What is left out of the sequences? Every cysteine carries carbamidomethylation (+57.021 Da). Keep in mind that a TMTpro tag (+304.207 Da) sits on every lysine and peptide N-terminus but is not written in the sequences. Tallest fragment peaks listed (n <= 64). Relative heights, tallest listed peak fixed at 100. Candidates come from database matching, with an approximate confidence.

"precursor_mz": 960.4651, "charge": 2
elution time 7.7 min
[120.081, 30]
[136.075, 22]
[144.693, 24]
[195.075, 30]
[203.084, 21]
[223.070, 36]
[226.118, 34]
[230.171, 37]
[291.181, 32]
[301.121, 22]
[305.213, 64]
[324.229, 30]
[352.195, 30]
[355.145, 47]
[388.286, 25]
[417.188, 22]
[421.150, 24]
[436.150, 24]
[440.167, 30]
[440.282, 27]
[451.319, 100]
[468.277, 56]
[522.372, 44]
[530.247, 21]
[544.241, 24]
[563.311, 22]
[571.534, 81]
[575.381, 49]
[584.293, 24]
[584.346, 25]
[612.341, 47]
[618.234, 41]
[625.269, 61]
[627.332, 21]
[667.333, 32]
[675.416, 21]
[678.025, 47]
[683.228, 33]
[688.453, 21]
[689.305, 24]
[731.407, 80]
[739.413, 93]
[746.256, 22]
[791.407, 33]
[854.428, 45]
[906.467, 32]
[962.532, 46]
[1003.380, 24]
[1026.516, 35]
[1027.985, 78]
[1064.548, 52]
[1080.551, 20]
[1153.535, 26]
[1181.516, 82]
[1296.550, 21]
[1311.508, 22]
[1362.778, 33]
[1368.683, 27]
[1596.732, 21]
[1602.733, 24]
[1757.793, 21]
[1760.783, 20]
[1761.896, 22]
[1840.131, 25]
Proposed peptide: YGSFFCDCGAK
Assignment confidence: 99%
Modified residues: only the fixed ones
Theoretical neutral mass: 1918.9203 Da
Precursor error: -2.4 ppm
From protein: E3 ubiquitin-protein ligase UBR4 (UBR4, Q5T4S7)
Order taken from the database: G2-S3, C8-A10
Annotation: 120.081: imm. F, 136.075: imm. Y, 305.213: cleaved tag, 440.282: a1, 451.319: y1, 468.277: b1, 584.346: a3, 612.341: b3, 689.305: y9-H2O 2+, 739.413: y4, 854.428: y5, 906.467: b5, 1153.535: a7, 1181.516: b7

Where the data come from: The sample under study is from Homo sapiens. The sample: run type: fraction series; material: spinal cord tissue; extract: high-pH reversed-phase peptide fraction; fraction: 06. Protease for the digest: trypsin. Mass spectrometer Orbitrap Astral, fragmentation HCD.